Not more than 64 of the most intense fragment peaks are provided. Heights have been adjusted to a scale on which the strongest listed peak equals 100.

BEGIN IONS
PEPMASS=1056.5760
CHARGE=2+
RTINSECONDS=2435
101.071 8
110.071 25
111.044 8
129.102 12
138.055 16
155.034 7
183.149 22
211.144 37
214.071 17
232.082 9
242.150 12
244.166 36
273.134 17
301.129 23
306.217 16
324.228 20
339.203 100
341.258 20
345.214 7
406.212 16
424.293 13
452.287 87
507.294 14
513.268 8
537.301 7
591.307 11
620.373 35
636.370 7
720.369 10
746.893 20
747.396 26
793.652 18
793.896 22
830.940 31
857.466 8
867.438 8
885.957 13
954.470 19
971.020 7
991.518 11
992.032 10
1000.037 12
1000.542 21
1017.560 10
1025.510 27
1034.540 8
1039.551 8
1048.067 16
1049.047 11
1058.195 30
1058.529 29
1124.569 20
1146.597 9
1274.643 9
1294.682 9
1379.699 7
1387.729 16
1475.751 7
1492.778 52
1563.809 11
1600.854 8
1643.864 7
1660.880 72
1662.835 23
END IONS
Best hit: IPLQPAPTGLVASFNFNTPK, probability 99%
Mods: none | Monoisotopic mass: 2111.1415 Da | Share of listed intensity explained: 66% | Species: Cellulophaga lytica | Measured neutral mass: 2111.137 Da | Order not fixed by the main ion series: P7-T8, G9-L10, N15-N17, P19-K20
Peaks accounted for:
339.203 internal PLQ
452.287 b4+
1660.880 y16+
1492.778 y14+
211.144 b2+
244.166 y2+
620.373 b6+
830.940 y16++
1025.510 y9+
747.396 y14++ 13C
183.149 a2+
1000.542 y19++ 13C
324.228 b3+
746.893 y14++
1124.569 y10+
954.470 y8+
306.217 b3-H2O+
1048.067 prec-NH3++
507.294 internal PLQPA
885.957 y17-H2O++
424.293 a4+
129.102 y1-H2O+
242.150 internal LQ
1000.037 y19++
1563.809 y15+
991.518 y19-NH3++
720.369 y6+
1294.682 y12+
867.438 y7+
101.071 imm. Q
537.301 internal PAPTGL
345.214 y3+
1475.751 y14-NH3+

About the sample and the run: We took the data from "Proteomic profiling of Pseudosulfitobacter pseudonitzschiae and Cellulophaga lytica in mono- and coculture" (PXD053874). Organisms in this study: Cellulophaga lytica and Pseudosulfitobacter pseudonitzschiae. The sample: material: cells from agar colonies; medium: RMAR agar (1.2% agar). Protease: trypsin. Peptides were fragmented with HCD and the spectra were recorded on Orbitrap Exploris 480.